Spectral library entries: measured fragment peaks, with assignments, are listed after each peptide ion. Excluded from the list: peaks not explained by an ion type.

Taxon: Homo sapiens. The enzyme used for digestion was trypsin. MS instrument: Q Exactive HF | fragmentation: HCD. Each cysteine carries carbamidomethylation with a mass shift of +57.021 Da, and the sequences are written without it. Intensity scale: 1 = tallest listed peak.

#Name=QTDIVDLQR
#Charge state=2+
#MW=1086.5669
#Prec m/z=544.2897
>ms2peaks
158.09  0.14 [y1-NH3+],
175.12  1.00 [y1+],
212.10  0.14 [b2-H2O+],
213.09  0.19 [b2-NH3+],
286.15  0.09 [y2-NH3+],
303.18  0.09 [y2+],
327.13  0.20 [b3-H2O+],
416.26  0.37 [y3+],
531.29  0.40 [y4+],
535.29  0.38 [precursor-H2O++],
630.36  0.65 [y5+],
743.44  0.21 [y6+],
858.47  0.38 [y7+],
959.52  0.10 [y8+]
Assignment confidence: 99%